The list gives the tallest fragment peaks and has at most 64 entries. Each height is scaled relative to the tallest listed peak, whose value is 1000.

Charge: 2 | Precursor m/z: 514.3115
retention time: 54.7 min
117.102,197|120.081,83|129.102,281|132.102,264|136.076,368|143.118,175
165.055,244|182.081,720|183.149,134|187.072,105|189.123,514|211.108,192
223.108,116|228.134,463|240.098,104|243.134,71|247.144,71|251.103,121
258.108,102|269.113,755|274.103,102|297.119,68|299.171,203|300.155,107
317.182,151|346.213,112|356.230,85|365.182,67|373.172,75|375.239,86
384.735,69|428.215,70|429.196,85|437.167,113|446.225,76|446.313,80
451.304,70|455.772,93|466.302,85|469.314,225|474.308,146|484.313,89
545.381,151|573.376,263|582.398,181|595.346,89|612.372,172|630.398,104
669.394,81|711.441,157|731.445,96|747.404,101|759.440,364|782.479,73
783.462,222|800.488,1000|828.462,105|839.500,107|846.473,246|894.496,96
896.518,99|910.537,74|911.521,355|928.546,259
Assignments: y(7) 800.488 | y(2) 189.123 | b(2) 228.134 | y(8)-NH3 911.521 | y(1) 132.102 | y(8) 928.546 | b(4) 469.314 | y(7)-NH3 783.462 | y(3)-H2O 299.171 | b(2)-NH3 211.108 | b(5) 582.398 | b(6) 711.441 | y(3) 317.182 | b(7) 839.500 | y(3)-NH3 300.155 | int(EQ-H2O) 240.098 | int(EQ) 258.108 | b(8) 896.518 | y(8)-H2O++ 455.772 | int(KLLE) 484.313 | b(3) 356.230 | y(4)-NH3 429.196 | y(4) 446.225 | y(8)-H2O 910.537 | y(7)-H2O 782.479 | int(LE) 243.134 | b(4)-H2O 451.304 | y(4)-H2O 428.215
Ranking:
  VQKLLEQGL (confidence 0.99)
Modifications: none
Calculated monoisotopic mass: 1026.6073 Da
Bond coverage: 8 of 8
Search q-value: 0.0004
Protein match: Fatty acid synthase (FASN, P49327)
Location: 434-442

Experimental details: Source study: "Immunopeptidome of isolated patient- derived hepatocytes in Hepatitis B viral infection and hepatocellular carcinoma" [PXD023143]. In terms of species, the sample is from Homo sapiens. A protease was not used on the sample before the peptides were measured. Instrument used: Orbitrap Fusion Lumos. Fragmentation used: HCD.